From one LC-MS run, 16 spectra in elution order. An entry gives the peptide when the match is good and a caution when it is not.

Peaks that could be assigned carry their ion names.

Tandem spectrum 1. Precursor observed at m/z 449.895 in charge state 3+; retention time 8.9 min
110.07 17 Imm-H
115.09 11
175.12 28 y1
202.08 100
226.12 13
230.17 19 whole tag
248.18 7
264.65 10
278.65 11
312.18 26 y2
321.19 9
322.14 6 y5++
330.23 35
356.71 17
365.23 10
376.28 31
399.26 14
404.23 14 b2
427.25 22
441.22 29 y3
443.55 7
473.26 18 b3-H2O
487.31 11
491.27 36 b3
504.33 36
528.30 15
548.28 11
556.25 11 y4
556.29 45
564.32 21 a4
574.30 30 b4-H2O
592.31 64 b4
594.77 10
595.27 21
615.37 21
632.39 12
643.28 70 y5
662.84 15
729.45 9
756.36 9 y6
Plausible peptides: {"(tmt)-SSSTISDEHR": 0.99}
Chemical formula: C51[13C]4H91N16[15N]O22
Calculated monoisotopic mass: 1346.6629 Da
Bonds covered: 8 of 9

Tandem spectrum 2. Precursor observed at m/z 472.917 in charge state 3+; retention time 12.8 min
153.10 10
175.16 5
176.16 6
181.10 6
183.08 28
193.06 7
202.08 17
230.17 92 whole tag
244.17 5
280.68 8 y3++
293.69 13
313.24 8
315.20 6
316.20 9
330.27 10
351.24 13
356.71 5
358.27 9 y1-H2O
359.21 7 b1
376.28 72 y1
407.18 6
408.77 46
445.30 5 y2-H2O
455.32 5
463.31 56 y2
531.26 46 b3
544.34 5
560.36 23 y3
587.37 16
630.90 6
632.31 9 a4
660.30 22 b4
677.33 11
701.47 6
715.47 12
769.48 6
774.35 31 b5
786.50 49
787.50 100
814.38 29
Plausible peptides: {"(tmt)-EGDENT(-h2o)PSK(tmt)": 0.90}
Chemical formula: C54[13C]8H99N13[15N]2O22
Calculated monoisotopic mass: 1415.7298 Da
Bonds covered: 7 of 8

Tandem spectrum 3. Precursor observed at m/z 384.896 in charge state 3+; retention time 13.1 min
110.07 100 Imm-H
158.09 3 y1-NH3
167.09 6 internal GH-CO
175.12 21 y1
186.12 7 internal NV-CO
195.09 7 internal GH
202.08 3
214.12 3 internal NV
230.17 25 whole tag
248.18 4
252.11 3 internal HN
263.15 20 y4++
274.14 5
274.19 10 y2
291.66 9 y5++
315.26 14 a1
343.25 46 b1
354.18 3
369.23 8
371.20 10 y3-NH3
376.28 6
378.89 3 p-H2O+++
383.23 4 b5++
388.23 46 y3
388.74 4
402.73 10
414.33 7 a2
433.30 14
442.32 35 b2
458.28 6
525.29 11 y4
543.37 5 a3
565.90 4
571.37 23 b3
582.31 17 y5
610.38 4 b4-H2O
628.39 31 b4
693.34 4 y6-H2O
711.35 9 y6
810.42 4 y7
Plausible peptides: {"(tmt)-LVEGHNVR": 0.90}
Chemical formula: C47[13C]4H86N15[15N]O14
Calculated monoisotopic mass: 1151.6614 Da
Bonds covered: 7 of 7

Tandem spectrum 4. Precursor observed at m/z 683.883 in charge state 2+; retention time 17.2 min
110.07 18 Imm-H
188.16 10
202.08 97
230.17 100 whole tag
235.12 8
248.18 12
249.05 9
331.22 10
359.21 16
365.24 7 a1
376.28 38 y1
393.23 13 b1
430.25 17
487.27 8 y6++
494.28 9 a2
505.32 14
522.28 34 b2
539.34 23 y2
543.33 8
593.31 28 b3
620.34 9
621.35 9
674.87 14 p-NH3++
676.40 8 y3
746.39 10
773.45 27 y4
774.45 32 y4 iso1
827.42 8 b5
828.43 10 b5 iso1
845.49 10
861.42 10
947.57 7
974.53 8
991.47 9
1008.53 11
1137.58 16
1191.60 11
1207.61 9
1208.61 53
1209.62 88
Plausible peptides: {"(tmt)-YEAPHYK(tmt) at M+1": 0.99}
Chemical formula: C59[13C]8H98N12[15N]2O16
Calculated monoisotopic mass: 1364.7494 Da
Bonds covered: 6 of 6

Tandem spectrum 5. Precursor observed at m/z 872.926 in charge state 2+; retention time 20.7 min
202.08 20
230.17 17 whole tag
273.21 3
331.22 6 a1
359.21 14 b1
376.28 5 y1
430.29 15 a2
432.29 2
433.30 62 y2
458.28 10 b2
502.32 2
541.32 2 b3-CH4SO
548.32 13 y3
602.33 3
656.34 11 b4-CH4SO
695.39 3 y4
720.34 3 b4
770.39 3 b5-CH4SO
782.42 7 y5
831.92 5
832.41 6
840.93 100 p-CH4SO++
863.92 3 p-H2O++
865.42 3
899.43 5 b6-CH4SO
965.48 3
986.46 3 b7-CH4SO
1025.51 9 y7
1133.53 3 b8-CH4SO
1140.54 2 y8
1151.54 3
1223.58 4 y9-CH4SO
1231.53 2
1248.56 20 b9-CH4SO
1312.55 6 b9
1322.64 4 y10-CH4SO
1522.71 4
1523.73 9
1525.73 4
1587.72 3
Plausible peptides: {"(tmt)-EVM(ox)DNESFN(deam)GK(tmt)": 0.99}
Chemical formula: C68[13C]8H119N15[15N]2O27S
Calculated monoisotopic mass: 1743.8391 Da
Bonds covered: 9 of 10

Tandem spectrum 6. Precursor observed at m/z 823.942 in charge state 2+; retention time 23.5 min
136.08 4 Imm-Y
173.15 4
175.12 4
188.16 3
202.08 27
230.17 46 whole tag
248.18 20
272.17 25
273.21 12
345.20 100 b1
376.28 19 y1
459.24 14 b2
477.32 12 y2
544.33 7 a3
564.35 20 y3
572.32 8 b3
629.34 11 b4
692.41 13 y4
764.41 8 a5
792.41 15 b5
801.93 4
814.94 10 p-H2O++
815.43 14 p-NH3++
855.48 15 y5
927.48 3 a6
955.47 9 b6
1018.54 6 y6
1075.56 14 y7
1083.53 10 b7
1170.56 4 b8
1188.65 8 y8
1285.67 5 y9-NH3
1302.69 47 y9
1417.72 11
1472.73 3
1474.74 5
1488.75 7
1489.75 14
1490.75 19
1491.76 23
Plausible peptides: {"(tmt)-N(deam)NLGYYQSTK(tmt)": 0.99}
Chemical formula: C68[13C]8H117N15[15N]2O23
Calculated monoisotopic mass: 1645.8717 Da
Bonds covered: 9 of 9

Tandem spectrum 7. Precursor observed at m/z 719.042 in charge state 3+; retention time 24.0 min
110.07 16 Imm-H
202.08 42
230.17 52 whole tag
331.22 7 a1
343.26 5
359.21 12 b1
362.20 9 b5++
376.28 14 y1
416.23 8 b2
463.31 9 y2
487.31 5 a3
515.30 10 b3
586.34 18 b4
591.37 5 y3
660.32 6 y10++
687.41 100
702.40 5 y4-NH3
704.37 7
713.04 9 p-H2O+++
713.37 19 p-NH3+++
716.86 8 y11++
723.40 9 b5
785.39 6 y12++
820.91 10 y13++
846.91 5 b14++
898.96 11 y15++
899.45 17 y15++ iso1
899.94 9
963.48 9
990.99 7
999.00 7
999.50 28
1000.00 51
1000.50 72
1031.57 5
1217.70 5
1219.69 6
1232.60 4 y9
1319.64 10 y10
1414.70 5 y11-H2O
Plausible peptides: {"(tmt)-EGVAHLSGTFADQQSK(tmt) plus a sodium ion in place of a proton (+21.982 Da), site not determined": 0.90}

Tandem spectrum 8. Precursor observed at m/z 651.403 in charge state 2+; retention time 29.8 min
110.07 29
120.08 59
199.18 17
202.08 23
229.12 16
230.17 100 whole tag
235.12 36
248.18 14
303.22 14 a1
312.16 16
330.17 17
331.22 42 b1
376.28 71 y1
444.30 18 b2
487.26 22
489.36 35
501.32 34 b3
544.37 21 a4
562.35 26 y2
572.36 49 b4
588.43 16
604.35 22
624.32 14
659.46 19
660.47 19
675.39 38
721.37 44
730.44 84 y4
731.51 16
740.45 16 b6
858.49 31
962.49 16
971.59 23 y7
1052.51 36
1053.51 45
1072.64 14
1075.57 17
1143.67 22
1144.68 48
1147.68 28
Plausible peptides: {"(tmt)-TIGAPAWK(tmt)": 0.99}
Chemical formula: C56[13C]8H102N12[15N]2O14
Calculated monoisotopic mass: 1300.7909 Da
Bonds covered: 6 of 7

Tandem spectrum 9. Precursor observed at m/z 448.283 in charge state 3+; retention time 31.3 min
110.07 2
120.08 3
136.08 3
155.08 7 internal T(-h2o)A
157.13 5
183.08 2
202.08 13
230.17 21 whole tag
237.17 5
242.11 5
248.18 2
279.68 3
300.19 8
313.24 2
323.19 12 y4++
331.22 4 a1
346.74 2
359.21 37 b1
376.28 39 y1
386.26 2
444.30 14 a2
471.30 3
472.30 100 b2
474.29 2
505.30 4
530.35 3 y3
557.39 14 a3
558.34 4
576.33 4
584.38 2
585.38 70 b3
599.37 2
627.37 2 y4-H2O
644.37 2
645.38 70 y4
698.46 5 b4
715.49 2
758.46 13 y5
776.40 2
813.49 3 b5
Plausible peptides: {"(tmt)-ELIIDT(-h2o)AK(tmt)": 0.85}
Chemical formula: C56[13C]8H109N11[15N]2O17
Calculated monoisotopic mass: 1341.8273 Da
Bonds covered: 6 of 7

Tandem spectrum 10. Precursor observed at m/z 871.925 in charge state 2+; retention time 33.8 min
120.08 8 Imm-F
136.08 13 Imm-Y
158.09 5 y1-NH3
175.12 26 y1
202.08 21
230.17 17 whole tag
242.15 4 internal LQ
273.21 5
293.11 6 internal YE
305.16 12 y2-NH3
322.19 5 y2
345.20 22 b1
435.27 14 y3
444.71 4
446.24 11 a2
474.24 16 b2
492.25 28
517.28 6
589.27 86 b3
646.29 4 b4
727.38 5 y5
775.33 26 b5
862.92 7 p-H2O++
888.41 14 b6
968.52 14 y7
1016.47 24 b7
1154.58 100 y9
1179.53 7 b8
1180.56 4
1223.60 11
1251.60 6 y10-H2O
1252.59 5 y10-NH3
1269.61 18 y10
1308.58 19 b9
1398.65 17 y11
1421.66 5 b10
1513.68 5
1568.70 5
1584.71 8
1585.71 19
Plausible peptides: {"(tmt)-DEN(deam)GELQYEIFR": 0.99}
Chemical formula: C74[13C]4H116N17[15N]O27
Calculated monoisotopic mass: 1741.8362 Da
Bonds covered: 11 of 11

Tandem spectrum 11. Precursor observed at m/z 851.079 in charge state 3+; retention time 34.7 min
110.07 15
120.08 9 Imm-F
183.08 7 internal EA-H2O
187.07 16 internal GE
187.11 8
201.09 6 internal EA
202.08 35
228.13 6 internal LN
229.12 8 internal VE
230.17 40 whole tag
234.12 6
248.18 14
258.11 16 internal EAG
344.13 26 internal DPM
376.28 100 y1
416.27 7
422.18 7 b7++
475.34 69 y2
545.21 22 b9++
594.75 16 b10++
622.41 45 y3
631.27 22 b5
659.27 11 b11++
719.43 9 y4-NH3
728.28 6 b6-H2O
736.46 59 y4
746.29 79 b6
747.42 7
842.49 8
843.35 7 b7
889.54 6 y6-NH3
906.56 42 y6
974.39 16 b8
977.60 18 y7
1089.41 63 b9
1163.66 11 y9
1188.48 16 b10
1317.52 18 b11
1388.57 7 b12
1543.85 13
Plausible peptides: {"DTREEDPMDVEAGEAGLNFVK(tmt)": 0.99}
Chemical formula: C105[13C]4H172N27[15N]O40S
Calculated monoisotopic mass: 2550.2111 Da
Bonds covered: 14 of 20

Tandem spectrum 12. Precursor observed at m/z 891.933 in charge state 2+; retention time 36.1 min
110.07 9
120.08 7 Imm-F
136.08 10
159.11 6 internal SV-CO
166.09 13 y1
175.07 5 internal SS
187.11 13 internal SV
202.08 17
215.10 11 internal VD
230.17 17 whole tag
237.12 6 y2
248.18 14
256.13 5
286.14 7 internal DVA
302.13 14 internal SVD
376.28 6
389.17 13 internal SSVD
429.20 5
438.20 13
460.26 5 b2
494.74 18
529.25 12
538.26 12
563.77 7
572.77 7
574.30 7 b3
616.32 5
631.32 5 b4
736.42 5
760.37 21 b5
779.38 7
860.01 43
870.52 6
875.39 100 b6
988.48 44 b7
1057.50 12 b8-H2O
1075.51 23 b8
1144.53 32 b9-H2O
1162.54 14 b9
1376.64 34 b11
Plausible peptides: {"(tmt)-TENGEDLSSVDVAAF": 0.99}
Chemical formula: C73[13C]4H120N17[15N]O30
Calculated monoisotopic mass: 1781.8522 Da
Bonds covered: 11 of 14

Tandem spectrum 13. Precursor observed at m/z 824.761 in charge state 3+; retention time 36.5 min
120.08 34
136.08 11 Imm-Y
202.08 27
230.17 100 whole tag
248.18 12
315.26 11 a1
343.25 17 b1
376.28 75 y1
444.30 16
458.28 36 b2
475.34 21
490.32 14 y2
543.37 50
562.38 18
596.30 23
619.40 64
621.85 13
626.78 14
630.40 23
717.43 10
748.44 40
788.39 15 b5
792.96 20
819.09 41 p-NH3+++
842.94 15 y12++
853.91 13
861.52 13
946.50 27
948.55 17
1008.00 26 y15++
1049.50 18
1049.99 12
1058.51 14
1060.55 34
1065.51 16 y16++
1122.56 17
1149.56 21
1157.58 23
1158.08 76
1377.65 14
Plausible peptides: {"(tmt)-LDNSEAQNELVQNYLNK(tmt) plus a sodium ion in place of a proton (+21.982 Da), site not determined": 0.30}

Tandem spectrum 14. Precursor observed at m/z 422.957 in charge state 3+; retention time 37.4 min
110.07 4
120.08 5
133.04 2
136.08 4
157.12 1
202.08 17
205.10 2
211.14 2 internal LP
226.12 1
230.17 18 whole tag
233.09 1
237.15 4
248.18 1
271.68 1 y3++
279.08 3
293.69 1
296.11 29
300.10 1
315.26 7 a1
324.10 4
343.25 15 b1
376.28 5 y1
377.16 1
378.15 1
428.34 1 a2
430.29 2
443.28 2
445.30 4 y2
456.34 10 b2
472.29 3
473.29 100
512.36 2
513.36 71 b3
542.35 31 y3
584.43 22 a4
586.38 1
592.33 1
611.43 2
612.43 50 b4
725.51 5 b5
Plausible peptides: {"(tmt)-ILGVLPS(-h2o)K(tmt)": 0.90}
Chemical formula: C55[13C]8H109N11[15N]2O13
Calculated monoisotopic mass: 1265.8477 Da
Bonds covered: 7 of 7

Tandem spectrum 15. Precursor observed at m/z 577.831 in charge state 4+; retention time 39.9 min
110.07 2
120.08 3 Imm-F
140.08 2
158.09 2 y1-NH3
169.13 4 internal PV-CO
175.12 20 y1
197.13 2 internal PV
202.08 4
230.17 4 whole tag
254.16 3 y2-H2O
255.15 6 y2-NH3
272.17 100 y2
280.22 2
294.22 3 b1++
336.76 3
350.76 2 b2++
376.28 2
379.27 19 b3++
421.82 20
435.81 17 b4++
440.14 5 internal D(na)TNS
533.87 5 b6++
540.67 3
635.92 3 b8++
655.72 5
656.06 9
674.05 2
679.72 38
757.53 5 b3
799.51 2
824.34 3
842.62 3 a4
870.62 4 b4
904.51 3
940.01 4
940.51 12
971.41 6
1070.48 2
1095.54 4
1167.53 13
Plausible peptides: {"(tmt)-K(tmt)LGIPVFGIVDTNSDPR and a sodium ion in place of a proton (+21.982 Da), position not fixed by the fragments": 0.90}

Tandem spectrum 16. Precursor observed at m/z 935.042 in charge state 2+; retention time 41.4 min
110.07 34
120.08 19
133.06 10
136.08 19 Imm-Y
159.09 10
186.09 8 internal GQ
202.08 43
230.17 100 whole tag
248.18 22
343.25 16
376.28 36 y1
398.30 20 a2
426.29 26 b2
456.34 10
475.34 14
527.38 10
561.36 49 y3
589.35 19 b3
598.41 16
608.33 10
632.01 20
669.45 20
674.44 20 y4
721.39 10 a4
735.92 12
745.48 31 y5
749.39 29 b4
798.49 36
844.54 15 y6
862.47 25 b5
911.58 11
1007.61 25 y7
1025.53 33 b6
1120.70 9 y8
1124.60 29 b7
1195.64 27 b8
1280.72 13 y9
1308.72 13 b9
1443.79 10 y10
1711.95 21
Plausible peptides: {"(tmt)-PVYC(cam)IYVAIGQK(tmt)": 0.99}
Chemical formula: C82[13C]8H143N17[15N]2O21S
Calculated monoisotopic mass: 1868.0636 Da
Bonds covered: 9 of 11

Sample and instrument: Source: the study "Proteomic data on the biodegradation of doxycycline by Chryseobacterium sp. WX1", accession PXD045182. The sample was obtained from Chryseobacterium sp. P567. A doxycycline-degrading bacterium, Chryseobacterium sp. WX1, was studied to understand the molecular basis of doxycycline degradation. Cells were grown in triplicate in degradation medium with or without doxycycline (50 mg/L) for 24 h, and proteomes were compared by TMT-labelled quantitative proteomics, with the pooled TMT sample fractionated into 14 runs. Conditions of this sample: strain: WX1; material: cells; time: 24 h; medium: doxycycline degradation medium. The digest was prepared with trypsin. Instrument: Orbitrap Exploris 480, HCD.